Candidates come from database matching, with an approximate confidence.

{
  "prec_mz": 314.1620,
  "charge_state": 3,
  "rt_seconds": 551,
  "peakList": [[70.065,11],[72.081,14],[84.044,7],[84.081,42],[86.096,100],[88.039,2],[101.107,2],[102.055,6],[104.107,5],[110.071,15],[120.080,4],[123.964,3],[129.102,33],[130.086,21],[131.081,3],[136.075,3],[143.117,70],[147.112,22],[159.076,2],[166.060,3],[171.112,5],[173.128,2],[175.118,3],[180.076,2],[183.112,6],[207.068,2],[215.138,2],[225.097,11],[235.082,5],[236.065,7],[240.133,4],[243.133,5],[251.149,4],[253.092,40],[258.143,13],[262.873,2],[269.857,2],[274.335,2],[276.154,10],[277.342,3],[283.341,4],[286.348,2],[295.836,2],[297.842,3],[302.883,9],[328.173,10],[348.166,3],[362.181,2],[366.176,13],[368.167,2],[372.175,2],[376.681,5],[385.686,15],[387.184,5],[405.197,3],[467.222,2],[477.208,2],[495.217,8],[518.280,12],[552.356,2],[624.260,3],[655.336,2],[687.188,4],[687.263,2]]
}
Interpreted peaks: Imm-E-H2O at 84.044 | Imm-K-NH3 at 84.081 | Imm-L/I at 86.096 | Imm-D at 88.039 | Imm-K at 101.107 | Imm-E at 102.055 | Imm-H at 110.071 | y1-H2O at 129.102 | y1-NH3 at 130.086 | a2 at 143.117 | y1 at 147.112 | b2 at 171.112 | int. LE-CO at 215.138 | int. DH-CO at 225.097 | int. LE at 243.133 | int. HL at 251.149 | int. DH at 253.092 | a3 at 258.143 | y2 at 276.154 | y5²⁺ at 328.173 | int. LDH at 366.176 | int. LEE at 372.175 | y6-H2O²⁺ at 376.681 | y6²⁺ at 385.686 | y3-H2O at 387.184 | y3 at 405.197 | int. DHLE at 495.217 | y4 at 518.280 | y5 at 655.336
Ranked matches:
1. GLDHLEEK | very high, 99%
Calculated mass: 939.4662 Da | Precursor error: -2.1 ppm | Share of listed intensity explained: 79% | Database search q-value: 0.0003 | Protein: Perilipin-1 (Plin1, Q8CGN5) | Precursor neutral mass: 939.464 Da

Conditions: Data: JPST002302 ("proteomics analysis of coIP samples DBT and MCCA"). The sample is from Mus musculus. Proteins were digested with trypsin. Fragmentation by HCD; spectra measured on Q Exactive.